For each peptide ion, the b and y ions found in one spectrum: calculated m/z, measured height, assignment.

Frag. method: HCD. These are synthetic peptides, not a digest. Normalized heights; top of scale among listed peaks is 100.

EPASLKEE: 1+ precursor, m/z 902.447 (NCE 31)
385.172	12	b_4
405.198	100	y_3
498.256	25	b_5
518.282	24	y_4
605.314	25	y_5
626.351	15	b_6
755.393	36	b_7
773.404	27	y_7

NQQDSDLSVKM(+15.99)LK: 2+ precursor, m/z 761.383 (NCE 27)
147.113	22	y_1
243.109	100	b_2
260.197	18	y_2
371.167	31	b_3
407.232	33	y_3
486.194	27	b_4
518.789	6	y_9++
535.327	39	y_4
573.226	4	b_5
576.302	4	y_10++
634.396	12	y_5
640.332	41	y_11++
688.253	18	b_6
704.361	33	y_12++
721.428	37	y_6
801.337	6	b_7
834.512	35	y_7
888.369	2	b_8
949.539	16	y_8
1036.571	47	y_9
1115.533	8	b_10
1151.598	67	y_10
1279.656	55	y_11
1375.652	6	b_12

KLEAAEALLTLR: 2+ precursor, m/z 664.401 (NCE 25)
175.119	12	y_1
242.186	40	b_2
288.203	5	y_2
371.229	29	b_3
389.251	19	y_3
442.266	21	b_4
502.335	22	y_4
513.303	23	b_5
600.353	5	y_11++
615.419	23	y_5
642.346	19	b_6
686.456	47	y_6
713.383	12	b_7
815.499	47	y_7
826.467	12	b_8
886.536	48	y_8
939.551	11	b_9
957.573	58	y_9
1040.599	4	b_10
1086.615	100	y_10
1153.683	3	b_11
1199.699	60	y_11

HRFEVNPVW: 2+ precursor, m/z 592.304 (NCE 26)
205.097	9	y_1
294.167	1	b_2
392.198	47	b_6++
401.218	9	y_3
440.725	100	b_7++
490.259	32	b_8++
515.261	2	y_4
570.278	2	b_4
669.347	5	b_5
783.390	51	b_6
979.511	15	b_8